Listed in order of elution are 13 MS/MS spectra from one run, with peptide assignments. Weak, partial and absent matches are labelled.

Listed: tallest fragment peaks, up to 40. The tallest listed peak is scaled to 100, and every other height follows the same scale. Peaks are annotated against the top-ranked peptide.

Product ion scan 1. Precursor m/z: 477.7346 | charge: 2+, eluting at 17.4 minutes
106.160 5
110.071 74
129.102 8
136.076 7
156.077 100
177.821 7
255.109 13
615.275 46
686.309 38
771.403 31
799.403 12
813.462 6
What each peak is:
- Imm-H, 110.071
- y(1), 156.077
- b(2)-NH3, 255.109
- b(5), 615.275
- b(6), 686.309
- a(7), 771.403
- b(7), 799.403
Proposed peptide: DRVEDALH (0.80)

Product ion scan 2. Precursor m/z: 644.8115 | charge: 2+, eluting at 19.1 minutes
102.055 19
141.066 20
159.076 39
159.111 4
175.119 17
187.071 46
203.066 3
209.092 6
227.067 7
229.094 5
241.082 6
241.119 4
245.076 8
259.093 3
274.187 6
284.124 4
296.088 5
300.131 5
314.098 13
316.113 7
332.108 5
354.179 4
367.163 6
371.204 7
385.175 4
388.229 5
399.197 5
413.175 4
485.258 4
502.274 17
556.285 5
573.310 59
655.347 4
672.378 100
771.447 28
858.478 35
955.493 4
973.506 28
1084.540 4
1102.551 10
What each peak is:
- Imm-E, 102.055
- a(2), 159.076
- y(1), 175.119
- b(2), 187.071
- internal DS, 203.066
- internal ED-H2O, 227.067
- internal NN, 229.094
- internal EE-H2O, 241.082
- internal ED, 245.076
- internal EE, 259.093
- y(2), 274.187
- internal ANN, 300.131
- internal EDS-H2O, 314.098
- b(3), 316.113
- internal EDS, 332.108
- y(3)-NH3, 371.204
- y(3), 388.229
- internal VANN, 399.197
- y(4), 502.274
- y(5)-NH3, 556.285
- y(5), 573.310
- y(6)-NH3, 655.347
- y(6), 672.378
- y(7), 771.447
- y(8), 858.478
- y(9)-H2O, 955.493
- y(9), 973.506
- y(10)-H2O, 1084.540
- y(10), 1102.551
Proposed peptide: GEEDSVVANNVR (0.99)
PTMs: none; Backbone bonds with an ion: 10 of 11; Source protein: Chaperonin GroEL (groL, A0ABD4KMS5); Taxon: Vibrio anguillarum

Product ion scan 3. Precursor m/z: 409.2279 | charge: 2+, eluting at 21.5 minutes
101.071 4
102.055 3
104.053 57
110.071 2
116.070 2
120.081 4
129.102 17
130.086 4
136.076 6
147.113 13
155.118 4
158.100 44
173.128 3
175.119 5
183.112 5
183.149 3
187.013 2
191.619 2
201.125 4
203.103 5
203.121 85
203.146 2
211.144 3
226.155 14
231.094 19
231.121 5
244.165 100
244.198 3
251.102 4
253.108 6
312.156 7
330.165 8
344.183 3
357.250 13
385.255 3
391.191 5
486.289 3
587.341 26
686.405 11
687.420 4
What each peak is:
- Imm-E, 102.055
- Imm-M, 104.053
- y(1)-H2O, 129.102
- y(1)-NH3, 130.086
- y(1), 147.113
- internal VT-CO, 173.128
- internal VT-H2O, 183.112
- internal LP-CO, 183.149
- internal VT, 201.125
- a(2), 203.121
- internal LP, 211.144
- y(2)-H2O, 226.155
- y(2), 244.165
- internal VTE-H2O, 312.156
- internal VTE, 330.165
- internal TEL, 344.183
- y(3), 357.250
- y(4), 486.289
- y(5), 587.341
- y(6), 686.405
Proposed peptide: MVTELPK (0.99)
PTMs: none; Backbone bonds with an ion: 6 of 6; Source protein: Chaperonin GroEL (groL, A0ABD4KMS5); Taxon: Vibrio anguillarum

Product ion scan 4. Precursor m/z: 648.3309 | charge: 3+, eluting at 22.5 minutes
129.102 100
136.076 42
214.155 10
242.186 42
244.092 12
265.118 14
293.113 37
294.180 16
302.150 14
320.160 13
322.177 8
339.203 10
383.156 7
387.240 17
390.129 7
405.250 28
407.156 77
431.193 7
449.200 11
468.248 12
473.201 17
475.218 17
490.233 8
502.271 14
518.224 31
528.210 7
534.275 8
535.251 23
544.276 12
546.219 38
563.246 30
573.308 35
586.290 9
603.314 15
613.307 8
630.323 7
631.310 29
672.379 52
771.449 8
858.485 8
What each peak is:
- a(2), 214.155
- y(4), 502.271
- y(5), 573.308
- y(6), 672.379
- y(7), 771.449
- y(8), 858.485
Proposed peptide: QIVKN(deam)AGEEDSVVANNVR (0.65) / Q(deam)IVKNAGEEDSVVANNVR (0.15)

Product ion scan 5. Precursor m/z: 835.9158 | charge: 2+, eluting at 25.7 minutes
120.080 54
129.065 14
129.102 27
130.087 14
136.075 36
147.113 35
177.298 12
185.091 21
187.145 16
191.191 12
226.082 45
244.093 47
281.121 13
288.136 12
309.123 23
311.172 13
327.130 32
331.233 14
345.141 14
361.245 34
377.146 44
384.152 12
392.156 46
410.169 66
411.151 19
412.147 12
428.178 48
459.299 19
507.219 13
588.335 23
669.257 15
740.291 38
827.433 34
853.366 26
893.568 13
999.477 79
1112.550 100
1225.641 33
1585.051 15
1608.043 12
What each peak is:
- internal GA, 129.065
- y(1)-H2O, 129.102
- y(1)-NH3, 130.087
- y(1), 147.113
- b(2)-H2O, 226.082
- b(2), 244.093
- b(3)-H2O, 327.130
- y(3), 331.233
- b(3), 345.141
- b(4)-H2O, 428.178
- y(4), 459.299
- y(5), 588.335
- y(8), 827.433
- y(10), 999.477
- y(11), 1112.550
- y(12), 1225.641
Proposed peptide: ENTTIIDGAGE(-h2o)EQAIK (0.65) / ENTTIID(-h2o)GAGEEQAIK (0.20)
Too few site-determining ions to place the modification firmly.

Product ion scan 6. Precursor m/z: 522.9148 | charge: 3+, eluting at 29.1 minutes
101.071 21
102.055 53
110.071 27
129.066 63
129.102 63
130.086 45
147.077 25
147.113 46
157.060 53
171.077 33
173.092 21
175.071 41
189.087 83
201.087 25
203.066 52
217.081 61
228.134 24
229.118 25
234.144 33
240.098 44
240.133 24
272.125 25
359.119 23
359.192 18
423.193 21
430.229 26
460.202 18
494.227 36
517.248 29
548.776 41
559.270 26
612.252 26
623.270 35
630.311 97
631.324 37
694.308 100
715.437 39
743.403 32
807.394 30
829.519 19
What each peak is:
- Imm-E, 102.055
- y(1)-H2O, 129.102
- y(1)-NH3, 130.086
- y(1), 147.113
- a(2), 175.071
- b(2), 203.066
- internal AEA, 272.125
- b(4)-H2O, 359.119
- y(3)-CH4SO, 359.192
- y(3), 423.193
- y(4)-CH4SO, 430.229
- y(4), 494.227
- y(5)-CH4SO, 559.270
- y(5), 623.270
- y(6)-CH4SO, 630.311
- y(6), 694.308
- y(7), 807.394
Proposed peptide: SDSSVGNIIAEAM(ox)EK (0.99)
PTMs: oxidation on M13; Backbone bonds with an ion: 7 of 14

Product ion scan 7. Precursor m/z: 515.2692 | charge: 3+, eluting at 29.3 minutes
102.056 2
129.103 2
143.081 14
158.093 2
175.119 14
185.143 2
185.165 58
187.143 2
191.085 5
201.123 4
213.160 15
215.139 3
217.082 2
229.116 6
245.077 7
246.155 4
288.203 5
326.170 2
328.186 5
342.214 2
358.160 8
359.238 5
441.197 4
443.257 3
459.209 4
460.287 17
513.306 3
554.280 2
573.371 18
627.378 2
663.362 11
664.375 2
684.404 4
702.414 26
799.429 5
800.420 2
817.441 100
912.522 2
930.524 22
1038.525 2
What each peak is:
- Imm-E, 102.056
- y(1)-NH3, 158.093
- y(1), 175.119
- a(2), 191.085
- y(2), 288.203
- b(8)^2, 459.209
- y(8)^2, 513.306
- y(5), 627.378
- y(11)^2, 663.362
- y(7), 912.522
Proposed peptide: SMGQDLERPLELR (0.90)
PTMs: none; Backbone bonds with an ion: 6 of 12; Source protein: Desmoglein-1 (DSG1, Q02413); Taxon: Homo sapiens

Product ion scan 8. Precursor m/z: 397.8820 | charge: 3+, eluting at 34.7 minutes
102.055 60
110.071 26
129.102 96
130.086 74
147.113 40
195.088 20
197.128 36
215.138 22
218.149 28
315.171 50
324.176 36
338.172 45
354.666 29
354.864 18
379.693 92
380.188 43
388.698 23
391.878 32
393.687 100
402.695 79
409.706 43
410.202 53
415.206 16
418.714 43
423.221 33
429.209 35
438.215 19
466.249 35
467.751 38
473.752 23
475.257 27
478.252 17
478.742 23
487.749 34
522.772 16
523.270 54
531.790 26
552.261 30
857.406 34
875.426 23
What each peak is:
- a(1), 102.055
- y(1)-H2O, 129.102
- y(1)-NH3, 130.086
- y(1), 147.113
- a(2), 215.138
- y(2), 218.149
- y(10)^3, 354.864
- p-H2O^3, 391.878
- y(8)-H2O^2, 409.706
- y(8)-NH3^2, 410.202
- y(8)^2, 418.714
- y(9)-H2O^2, 466.249
- y(9)^2, 475.257
- y(10)^2, 531.790
- b(8)-H2O, 857.406
- b(8), 875.426
Proposed peptide: ELLPALEAVAK + a calcium ion in place of two protons (+37.947 Da) (site open) (0.90)

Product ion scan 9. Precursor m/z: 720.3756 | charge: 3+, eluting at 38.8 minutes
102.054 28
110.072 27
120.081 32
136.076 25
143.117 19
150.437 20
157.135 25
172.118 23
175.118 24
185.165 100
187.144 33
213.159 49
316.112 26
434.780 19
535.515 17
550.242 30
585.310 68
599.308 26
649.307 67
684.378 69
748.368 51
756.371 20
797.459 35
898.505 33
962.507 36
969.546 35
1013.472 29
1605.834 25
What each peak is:
- Imm-E, 102.054
- y(1), 175.118
- a(2), 185.165
- b(2), 213.159
- internal AED, 316.112
- y(4), 550.242
- y(5)-CH4SO, 585.310
- y(5), 649.307
- y(6)-CH4SO, 684.378
- y(6), 748.368
- b(7), 756.371
- y(7)-CH4SO, 797.459
- y(8)-CH4SO, 898.505
- y(8), 962.507
- y(9)-CH4SO, 969.546
- b(10), 1013.472
Proposed peptide: IVAEDVEGEALATLVVNNM(ox)R (0.90)
PTMs: oxidation on M19; Backbone bonds with an ion: 8 of 19

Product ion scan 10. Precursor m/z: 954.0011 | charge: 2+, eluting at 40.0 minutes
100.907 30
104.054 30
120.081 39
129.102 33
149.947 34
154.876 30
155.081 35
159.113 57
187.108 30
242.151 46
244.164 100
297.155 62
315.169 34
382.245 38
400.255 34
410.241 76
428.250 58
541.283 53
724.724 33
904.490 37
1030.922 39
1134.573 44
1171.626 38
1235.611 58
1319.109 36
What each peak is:
- Imm-M, 104.054
- y(1)-H2O, 129.102
- a(2), 159.113
- b(2), 187.108
- internal AGL, 242.151
- y(2), 244.164
- b(4)-H2O, 297.155
- b(4), 315.169
- a(5), 400.255
- b(5)-H2O, 410.241
- b(5), 428.250
- b(6)-H2O, 541.283
- y(8), 904.490
- y(10), 1134.573
- y(11)-CH4SO, 1171.626
- y(11), 1235.611
Proposed peptide: SVAGLMITTEAM(ox)VTELPK (0.90)
PTMs: oxidation on M12; Backbone bonds with an ion: 7 of 17; Source protein: Chaperonin GroEL (groL, A0ABD4KMS5); Taxon: Vibrio anguillarum

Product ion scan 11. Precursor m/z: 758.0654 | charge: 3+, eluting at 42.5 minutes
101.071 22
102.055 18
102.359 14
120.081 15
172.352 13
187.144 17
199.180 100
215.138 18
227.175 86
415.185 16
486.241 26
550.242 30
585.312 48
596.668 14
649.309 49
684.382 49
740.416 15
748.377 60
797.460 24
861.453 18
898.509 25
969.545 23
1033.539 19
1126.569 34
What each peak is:
- Imm-E, 102.055
- internal TL-CO, 187.144
- a(2), 199.180
- internal TL, 215.138
- b(2), 227.175
- internal VAED, 415.185
- y(4)-CH4SO, 486.241
- y(4), 550.242
- y(5)-CH4SO, 585.312
- y(5), 649.309
- y(6)-CH4SO, 684.382
- b(7), 740.416
- y(6), 748.377
- y(7)-CH4SO, 797.460
- y(7), 861.453
- y(8)-CH4SO, 898.509
- y(9)-CH4SO, 969.545
- y(9), 1033.539
- b(11), 1126.569
Proposed peptide: LIVAEDVEGEALATLVVNNM(ox)R (0.90)
PTMs: oxidation on M20; Backbone bonds with an ion: 8 of 20

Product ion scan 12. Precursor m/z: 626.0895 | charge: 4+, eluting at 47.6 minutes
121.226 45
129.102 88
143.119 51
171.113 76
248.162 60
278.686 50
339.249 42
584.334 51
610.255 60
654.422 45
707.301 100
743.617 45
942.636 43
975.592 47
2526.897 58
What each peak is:
- y(1)-H2O, 129.102
- a(2), 143.119
- b(2), 171.113
- y(2), 248.162
- b(6), 584.334
- y(5), 610.255
- y(6), 707.301
Proposed peptide: GIDKAVVAAVEALKELSVPC(cam)SDTK at M+1 (0.60)

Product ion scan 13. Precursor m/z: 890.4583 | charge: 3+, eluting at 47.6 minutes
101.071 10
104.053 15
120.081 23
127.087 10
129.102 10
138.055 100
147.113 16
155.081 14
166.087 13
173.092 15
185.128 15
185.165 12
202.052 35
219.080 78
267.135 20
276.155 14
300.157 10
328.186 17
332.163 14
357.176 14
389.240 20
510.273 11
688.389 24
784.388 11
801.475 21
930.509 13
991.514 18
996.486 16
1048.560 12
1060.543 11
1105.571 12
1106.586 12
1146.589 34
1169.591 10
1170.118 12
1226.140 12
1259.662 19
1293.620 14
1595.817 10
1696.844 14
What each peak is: none made
Proposed peptide: unidentified

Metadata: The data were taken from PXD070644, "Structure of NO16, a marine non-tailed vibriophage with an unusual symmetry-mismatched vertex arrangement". The study covers Vibrio anguillarum and Elsinorevirus NO16. Sample conditions: material: SDS-PAGE gel band (60 kDa) of purified phage preparation; extract: in-gel trypsin digestion. Cleavage enzyme: trypsin. Spectra were recorded on Orbitrap Exploris 240 using HCD fragmentation.